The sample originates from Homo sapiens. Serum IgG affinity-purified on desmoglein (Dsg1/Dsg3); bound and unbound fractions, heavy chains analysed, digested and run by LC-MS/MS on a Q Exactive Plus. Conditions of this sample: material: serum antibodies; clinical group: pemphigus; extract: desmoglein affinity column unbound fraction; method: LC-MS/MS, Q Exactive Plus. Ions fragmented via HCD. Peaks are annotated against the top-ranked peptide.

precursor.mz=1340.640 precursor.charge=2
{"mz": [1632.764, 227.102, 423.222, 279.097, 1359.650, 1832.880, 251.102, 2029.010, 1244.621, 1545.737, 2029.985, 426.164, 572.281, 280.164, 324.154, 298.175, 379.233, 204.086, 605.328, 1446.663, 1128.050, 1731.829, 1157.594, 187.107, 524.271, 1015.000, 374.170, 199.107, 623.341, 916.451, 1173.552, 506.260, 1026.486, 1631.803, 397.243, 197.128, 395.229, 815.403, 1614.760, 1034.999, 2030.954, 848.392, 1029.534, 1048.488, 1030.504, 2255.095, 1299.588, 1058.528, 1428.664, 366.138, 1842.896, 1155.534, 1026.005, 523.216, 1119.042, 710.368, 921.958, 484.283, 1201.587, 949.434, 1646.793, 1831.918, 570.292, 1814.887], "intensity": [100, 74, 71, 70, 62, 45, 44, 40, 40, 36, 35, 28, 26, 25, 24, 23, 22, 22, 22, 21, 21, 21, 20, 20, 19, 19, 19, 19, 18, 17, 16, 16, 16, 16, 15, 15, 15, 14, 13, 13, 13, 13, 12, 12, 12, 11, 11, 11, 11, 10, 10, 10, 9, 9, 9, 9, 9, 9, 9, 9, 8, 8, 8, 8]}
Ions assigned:
* 187.11 = y2 +PA
* 572.28 = y5 +HTF
* 815.40 = y8 +SGV
* 916.45 = y9 +T
* 1029.53 = y10 +L
* 1157.59 = y12 +GA
* 1244.62 = y13 +S
* 1359.65 = y14 +N[Deamidated]
* 1545.74 = y15 +W
* 1632.76 = y16 +S
* 1731.83 = y17 +V
* 1832.88 = y18 +T
* 2029.01 = y20 +PV
* 1015.00 = y20 2+
* 2255.10 = y22 +PE
* 1128.05 = y22 2+
* 1201.59 = y23 2+ +F
* 279.10 = b2 +DY
* 426.16 = b3 +F
* 523.22 = b4 +P
* 949.43 = b8
* 1048.49 = b9 +V
* 710.37 = y7-H2O
* 570.29 = y12-H2O 2+
* 1614.76 = y16-H2O
* 1814.89 = y18-H2O
* 1119.04 = y22-H2O 2+
* 251.10 = a2
* 197.13 = PV internal
* 199.11 = PE-CO internal
* 227.10 = PE internal
* 280.16 = PVT-H2O internal
* 298.18 = PVT internal
* 324.15 = PEP internal
* 374.17 = FPE internal
* 397.24 = PVTV internal
* 423.22 = PEPV internal
* 524.27 = PEPVT internal
* 623.34 = PEPVTV internal
First choice: DYFPEPVTVSWN[Deamidated]SGALTSGVHTFPA
Conf.: 0.90
Elemental formula: C124H174N28O39; Calculated mass: 2679.2493 Da; Share of listed intensity explained: 75%